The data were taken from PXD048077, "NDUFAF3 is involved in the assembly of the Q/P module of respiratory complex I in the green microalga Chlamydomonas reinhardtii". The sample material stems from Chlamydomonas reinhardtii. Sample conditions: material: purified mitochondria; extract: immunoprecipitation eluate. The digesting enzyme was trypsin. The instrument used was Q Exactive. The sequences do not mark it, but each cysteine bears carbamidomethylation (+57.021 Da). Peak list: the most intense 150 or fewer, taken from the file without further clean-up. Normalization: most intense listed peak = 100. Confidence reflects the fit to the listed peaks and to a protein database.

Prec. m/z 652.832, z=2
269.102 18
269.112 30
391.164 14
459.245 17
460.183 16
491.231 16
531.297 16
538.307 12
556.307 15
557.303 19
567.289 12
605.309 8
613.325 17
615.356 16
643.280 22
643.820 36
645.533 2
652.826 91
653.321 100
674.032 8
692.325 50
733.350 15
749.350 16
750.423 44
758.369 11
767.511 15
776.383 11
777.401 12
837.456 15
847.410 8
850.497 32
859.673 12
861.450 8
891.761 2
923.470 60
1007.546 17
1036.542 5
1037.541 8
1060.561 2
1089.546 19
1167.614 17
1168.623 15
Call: HMLFYGPPGTGK
Est. probability: 90%
Modified residues: none
Molecular formula: C61H89N15O15S
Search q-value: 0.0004
Neutral mass: 1303.649 Da
Residues the ladder does not order: H1-M2, P7-K12
Explained peaks:
652.826 → precursor^2
923.470 → y9
692.325 → b5
643.820 → precursor-18^2
269.102 → b2
613.325 → y7
749.350 → b6
556.307 → y6
538.307 → y6-18
758.369 → y8-18
776.383 → y8
1036.542 → y10